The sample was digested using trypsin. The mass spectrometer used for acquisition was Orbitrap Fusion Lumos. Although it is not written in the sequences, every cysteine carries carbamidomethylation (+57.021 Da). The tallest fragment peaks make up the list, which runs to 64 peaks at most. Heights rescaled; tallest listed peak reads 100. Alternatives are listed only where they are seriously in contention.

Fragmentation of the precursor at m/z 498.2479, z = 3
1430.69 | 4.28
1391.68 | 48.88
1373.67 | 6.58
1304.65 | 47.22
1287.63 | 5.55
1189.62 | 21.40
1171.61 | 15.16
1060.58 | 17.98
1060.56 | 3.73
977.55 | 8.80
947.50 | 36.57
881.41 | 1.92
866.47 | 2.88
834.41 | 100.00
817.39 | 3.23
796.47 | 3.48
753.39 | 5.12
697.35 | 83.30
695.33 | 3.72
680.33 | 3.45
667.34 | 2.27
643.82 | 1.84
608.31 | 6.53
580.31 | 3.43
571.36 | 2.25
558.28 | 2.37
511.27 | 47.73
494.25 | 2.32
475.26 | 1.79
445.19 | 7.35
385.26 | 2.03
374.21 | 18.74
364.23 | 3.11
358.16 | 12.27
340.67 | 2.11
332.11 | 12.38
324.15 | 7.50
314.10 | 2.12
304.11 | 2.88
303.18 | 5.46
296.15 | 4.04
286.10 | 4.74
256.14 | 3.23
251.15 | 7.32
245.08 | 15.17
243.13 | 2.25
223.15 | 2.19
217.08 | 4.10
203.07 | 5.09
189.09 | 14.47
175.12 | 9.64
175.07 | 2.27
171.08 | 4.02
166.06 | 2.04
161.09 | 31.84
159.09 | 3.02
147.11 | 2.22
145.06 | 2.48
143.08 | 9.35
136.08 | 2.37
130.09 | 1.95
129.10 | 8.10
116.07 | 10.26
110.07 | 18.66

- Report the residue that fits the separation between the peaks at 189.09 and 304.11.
  The residue matching the gap of 115.02 is aspartate (D), residue mass 115.03.

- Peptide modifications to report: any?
  No.

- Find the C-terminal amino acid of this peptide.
  The residue is arginine (R).

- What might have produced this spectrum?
  #1 TSDELLHWHAQR (99%)

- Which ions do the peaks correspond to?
  175.12 y1 | 303.18 y2 | 374.21 y3 | 511.27 y4 | 256.14 y4^2+ | 697.35 y5 | 834.41 y6 | 947.50 y7 | 1060.58 y8 | 1189.62 y9 | 1304.65 y10 | 1391.68 y11 | 189.09 b2 | 304.11 b3 | 494.25 y4-NH3 | 680.33 y5-NH3 | 340.67 y5-NH3^2+ | 817.39 y6-NH3 | 1171.61 y9-H2O | 1287.63 y10-NH3 | 643.82 y10-H2O^2+ | 1373.67 y11-H2O | 171.08 b2-H2O | 286.10 b3-H2O | 161.09 a2 | 175.07 int. SD-CO | 203.07 int. SD | 217.08 int. DE-CO | 223.15 int. LH-CO | 243.13 int. EL | 245.08 int. DE | 251.15 int. LH | 296.15 int. HW-CO | 314.10 int. SDE-H2O | 324.15 int. HW | 332.11 int. SDE | 358.16 int. DEL | 364.23 int. LLH | 445.19 int. SDEL | 110.07 imm. H | 159.09 imm. W